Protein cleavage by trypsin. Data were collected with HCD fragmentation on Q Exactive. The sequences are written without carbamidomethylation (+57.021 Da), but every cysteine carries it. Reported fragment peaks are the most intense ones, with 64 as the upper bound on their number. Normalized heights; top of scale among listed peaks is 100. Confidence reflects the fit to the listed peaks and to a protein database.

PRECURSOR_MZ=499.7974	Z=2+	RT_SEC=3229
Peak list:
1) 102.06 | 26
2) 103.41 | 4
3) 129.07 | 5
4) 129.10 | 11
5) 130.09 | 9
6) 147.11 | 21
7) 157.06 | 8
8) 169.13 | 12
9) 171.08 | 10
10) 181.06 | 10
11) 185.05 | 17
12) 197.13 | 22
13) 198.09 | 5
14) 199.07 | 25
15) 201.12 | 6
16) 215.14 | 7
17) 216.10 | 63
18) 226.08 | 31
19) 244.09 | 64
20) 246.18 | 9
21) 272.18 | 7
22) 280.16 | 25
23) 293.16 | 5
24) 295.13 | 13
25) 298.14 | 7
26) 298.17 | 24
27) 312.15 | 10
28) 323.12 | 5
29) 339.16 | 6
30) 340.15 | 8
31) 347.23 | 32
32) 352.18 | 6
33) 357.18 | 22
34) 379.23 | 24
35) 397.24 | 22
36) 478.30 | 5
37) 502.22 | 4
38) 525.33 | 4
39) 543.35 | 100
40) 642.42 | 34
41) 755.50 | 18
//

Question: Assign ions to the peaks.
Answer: 102.06 imm(E) | 129.10 y1-H2O | 130.09 y1-NH3 | 147.11 y1 | 169.13 int(VP-CO) | 197.13 int(VP) | 201.12 int(VT) | 215.14 y4-NH3++ | 216.10 a2 | 226.08 b2-H2O | 244.09 b2 | 246.18 y2 | 272.18 y5++ | 280.16 int(PVT-H2O) | 298.17 int(PVT) | 339.16 b3-H2O | 340.15 b3-NH3 | 347.23 y3 | 357.18 b3 | 397.24 int(VPVT) | 525.33 y5-H2O | 543.35 y5 | 642.42 y6 | 755.50 y7

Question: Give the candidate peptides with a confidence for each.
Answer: NEIVPVTVK
Est. probability: 99%

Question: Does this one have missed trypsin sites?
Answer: No.

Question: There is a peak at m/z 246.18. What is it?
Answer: The peak at m/z 246.18 comes from y2, that is, the last 2 residues (VK), charge 1+.

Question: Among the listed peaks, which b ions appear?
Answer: b2 and b3.

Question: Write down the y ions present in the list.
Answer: y1, y2, y3, y5, y6 and y7.